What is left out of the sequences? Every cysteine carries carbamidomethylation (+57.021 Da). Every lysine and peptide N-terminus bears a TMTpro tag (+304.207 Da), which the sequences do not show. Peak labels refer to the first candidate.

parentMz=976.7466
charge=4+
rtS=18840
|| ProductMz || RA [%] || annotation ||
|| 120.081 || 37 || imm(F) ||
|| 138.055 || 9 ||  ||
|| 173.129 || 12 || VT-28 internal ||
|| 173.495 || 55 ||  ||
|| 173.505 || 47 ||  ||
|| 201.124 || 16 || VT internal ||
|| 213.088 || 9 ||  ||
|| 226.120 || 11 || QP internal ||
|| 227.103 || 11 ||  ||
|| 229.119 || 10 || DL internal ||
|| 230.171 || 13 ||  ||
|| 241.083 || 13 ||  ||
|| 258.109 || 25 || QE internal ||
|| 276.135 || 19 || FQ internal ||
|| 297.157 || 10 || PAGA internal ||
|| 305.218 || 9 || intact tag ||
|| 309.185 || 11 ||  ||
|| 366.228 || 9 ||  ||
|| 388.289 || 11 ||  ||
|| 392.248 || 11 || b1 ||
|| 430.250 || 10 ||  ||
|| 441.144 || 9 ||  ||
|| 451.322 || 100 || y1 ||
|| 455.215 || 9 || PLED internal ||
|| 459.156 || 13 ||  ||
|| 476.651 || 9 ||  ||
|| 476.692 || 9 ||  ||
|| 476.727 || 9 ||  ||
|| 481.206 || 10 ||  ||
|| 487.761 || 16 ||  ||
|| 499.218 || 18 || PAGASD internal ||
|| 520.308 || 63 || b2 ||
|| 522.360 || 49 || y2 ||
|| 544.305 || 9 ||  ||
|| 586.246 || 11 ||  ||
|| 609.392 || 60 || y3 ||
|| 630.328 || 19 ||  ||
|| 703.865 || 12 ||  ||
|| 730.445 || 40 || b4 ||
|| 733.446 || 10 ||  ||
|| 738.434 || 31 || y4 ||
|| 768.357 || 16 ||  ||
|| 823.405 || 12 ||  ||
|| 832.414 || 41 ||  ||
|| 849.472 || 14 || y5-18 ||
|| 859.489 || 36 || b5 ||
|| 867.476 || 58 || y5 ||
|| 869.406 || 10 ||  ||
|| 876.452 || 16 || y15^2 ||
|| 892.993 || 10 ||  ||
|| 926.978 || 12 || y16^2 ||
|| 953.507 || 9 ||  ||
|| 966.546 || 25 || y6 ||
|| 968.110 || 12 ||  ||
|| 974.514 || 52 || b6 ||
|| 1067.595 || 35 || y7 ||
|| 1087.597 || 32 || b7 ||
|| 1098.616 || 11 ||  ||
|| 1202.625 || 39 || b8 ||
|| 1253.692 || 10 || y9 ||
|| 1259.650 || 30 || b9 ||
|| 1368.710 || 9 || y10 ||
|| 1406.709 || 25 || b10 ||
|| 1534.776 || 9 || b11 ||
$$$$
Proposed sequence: SQPLEDLDGFQELFQTPAGASDSVTVEESAK (very high)
Precursor error: +0.4 ppm
Matched intensity: 67%
Backbone bonds with an ion: 21 of 30
From protein: Proliferation marker protein Ki-67 (Mki67, E9PVX6)
Position in protein: 1200-1230
Precursor neutral mass: 3902.957 Da

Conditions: The sample was taken from Mus musculus. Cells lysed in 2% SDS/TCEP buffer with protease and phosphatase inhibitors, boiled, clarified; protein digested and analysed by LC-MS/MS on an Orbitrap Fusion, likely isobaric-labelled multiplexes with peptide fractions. Proteolytic enzyme: trypsin. Spectra were acquired by HCD fragmentation; the instrument was Orbitrap Fusion.